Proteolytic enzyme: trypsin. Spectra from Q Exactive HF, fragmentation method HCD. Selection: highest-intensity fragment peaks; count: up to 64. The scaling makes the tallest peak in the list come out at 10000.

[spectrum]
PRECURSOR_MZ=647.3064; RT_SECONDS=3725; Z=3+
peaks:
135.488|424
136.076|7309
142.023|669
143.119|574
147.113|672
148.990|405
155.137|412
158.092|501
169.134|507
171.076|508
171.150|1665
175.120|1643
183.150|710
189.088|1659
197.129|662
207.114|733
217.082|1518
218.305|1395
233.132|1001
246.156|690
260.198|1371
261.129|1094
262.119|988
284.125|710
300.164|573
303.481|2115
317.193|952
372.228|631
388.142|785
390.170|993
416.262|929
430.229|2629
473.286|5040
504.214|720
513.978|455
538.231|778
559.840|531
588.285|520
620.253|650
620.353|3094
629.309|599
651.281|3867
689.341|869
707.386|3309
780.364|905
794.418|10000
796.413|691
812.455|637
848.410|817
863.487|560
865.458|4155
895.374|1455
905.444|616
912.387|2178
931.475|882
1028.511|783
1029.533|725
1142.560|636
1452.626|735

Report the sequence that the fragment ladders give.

At charge 3+, a precursor m/z of 647.3064 gives a neutral mass of 1938.897 Da.

y ions in order from the C-terminus, measured from water plus a proton (19.018):
y1 175.120: +156.102 = R
y2 246.156: +71.036 = A
y3 317.193: +71.037 = A
y4 416.262: +99.069 = V
y5 473.286: +57.024 = G
y6 620.353: +147.067 = F
y7 707.386: +87.033 = S
y8 794.418: +87.032 = S
y9 865.458: +71.040 = A
y10 1028.511: +163.053 = Y
y11 1142.560: +114.049 = N
Delta mass, final y ion to intact peptide (MH+): 797.34 = a gap, not read here

Beginning at a proton (1.007), read the b ions from the N-terminus:
b2 261.129: +260.122 = a gap, perhaps L/I + M(+15.99), or P + Y
b3 390.170: +129.041 = E
b4 504.214: +114.044 = N
b5 651.281: +147.067 = F
b7 912.387: +261.106 = a gap, perhaps F + N

b 651.281 plus y 1142.560 differs from the neutral mass plus two protons by 147.07 = F

What the steps support is [260.122]ENFFNYASSFGVAAR; they leave the rest open.

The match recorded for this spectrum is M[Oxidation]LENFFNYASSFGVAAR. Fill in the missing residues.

260.122 Da is M[Oxidation]L, whose residues add up to 260.119.
Whole peptide: calculated 1938.893 Da, measured 1938.897.

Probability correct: 99%
Peak assignments: 136.076 -> immonium Y; 158.092 -> y1-NH3; 175.120 -> y1; 197.129 -> b2-CH4SO; 233.132 -> a2; 246.156 -> y2; 261.129 -> b2; 262.119 -> internal NF; 300.164 -> y3-NH3; 317.193 -> y3; 390.170 -> b3; 416.262 -> y4; 473.286 -> y5; 504.214 -> b4; 538.231 -> internal ENFF; 620.353 -> y6; 651.281 -> b5; 707.386 -> y7; 794.418 -> y8; 865.458 -> y9; 895.374 -> b7-NH3; 912.387 -> b7; 1028.511 -> y10; 1142.560 -> y11